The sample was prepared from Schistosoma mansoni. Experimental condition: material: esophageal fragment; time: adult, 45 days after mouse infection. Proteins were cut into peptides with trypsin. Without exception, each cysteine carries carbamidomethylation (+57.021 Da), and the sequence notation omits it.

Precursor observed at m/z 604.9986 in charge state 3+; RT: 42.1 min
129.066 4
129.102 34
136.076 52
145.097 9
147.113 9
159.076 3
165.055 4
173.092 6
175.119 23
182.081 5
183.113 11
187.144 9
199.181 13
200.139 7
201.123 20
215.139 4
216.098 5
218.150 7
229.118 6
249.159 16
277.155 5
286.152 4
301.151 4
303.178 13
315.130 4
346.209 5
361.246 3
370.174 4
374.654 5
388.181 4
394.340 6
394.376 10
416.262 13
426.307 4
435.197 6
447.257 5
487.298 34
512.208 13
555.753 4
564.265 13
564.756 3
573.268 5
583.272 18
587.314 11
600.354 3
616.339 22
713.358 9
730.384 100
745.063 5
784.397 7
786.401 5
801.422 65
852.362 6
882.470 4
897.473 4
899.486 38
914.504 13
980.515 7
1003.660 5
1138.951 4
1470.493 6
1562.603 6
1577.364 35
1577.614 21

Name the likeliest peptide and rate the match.
LLKAEETNLANEAIQR, near certain

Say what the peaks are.
- y1, 175.119
- a2, 199.181
- KA internal, 200.139
- TN internal, 216.098
- y2-NH3, 286.152
- y2, 303.178
- ANE internal, 315.130
- y3, 416.262
- b4, 426.307
- y4, 487.298
- y5, 616.339
- y6-NH3, 713.358
- y6, 730.384
- y7-NH3, 784.397
- y7, 801.422
- y8-NH3, 897.473
- b8, 899.486
- y8, 914.504

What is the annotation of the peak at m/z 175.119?
The identity of the m/z 175.119 peak is y1: the last residue (R), charge 1+.

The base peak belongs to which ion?
Ion y6 is the peak at m/z 730.384: the last 6 residues (NEAIQR), charge 1+.

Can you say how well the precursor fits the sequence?
The theoretical m/z is 604.9987, which gives an error of -0.1 ppm.

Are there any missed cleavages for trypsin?
Total missed: 1 (after K3).